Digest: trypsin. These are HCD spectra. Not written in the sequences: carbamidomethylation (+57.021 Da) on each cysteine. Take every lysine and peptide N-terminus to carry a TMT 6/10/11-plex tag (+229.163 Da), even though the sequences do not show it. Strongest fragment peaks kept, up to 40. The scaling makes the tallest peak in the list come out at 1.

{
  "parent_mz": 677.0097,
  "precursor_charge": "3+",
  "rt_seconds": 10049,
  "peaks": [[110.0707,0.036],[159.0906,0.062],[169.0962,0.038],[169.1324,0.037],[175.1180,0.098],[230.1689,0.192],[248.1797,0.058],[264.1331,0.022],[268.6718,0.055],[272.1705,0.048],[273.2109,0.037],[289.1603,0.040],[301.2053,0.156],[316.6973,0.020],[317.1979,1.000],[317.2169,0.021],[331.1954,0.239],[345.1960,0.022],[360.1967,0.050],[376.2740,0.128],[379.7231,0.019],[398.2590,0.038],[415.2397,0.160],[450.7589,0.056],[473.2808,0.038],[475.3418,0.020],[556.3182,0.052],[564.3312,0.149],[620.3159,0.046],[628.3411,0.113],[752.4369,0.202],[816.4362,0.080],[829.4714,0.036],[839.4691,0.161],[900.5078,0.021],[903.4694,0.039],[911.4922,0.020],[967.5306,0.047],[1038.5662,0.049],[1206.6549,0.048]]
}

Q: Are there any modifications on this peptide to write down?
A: Yes, list phosphorylation on S4 and oxidation on M13.

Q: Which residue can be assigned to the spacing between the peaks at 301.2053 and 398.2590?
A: Difference 97.0537, in line with proline (P) (residue mass 97.0528).

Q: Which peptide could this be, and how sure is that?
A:
  APPS(ph)PPAAQSPVM(ox)LAGGR - high

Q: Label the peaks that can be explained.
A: y8-CH4SO = 752.4369 | whole tag = 230.1689 | y9-CH4SO = 839.4691 | b1 = 301.2053 | b4-H3PO4 = 564.3312 | y1 = 175.1180 | y8 = 816.4362 | y6-CH4SO = 556.3182 | y4 = 360.1967 | y11-CH4SO = 1038.5662 | y13-CH4SO = 1206.6549 | y10-CH4SO = 967.5306 | y6 = 620.3159 | y3 = 289.1603 | y9 = 903.4694 | b2 = 398.2590 | y5 = 473.2808 | a1 = 273.2109 | b7-H3PO4 = 829.4714 | b8-H3PO4 = 900.5078

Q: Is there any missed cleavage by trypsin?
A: Zero.

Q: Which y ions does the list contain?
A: y1, y3, y4, y5, y6, y8 and y9.

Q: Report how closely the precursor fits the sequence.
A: The error is +0.3 ppm relative to the theoretical m/z of 677.0095.

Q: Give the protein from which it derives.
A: Uncharacterized protein (CHLRE_16g656350v5, A0A2K3CT82), residues 2639 to 2656.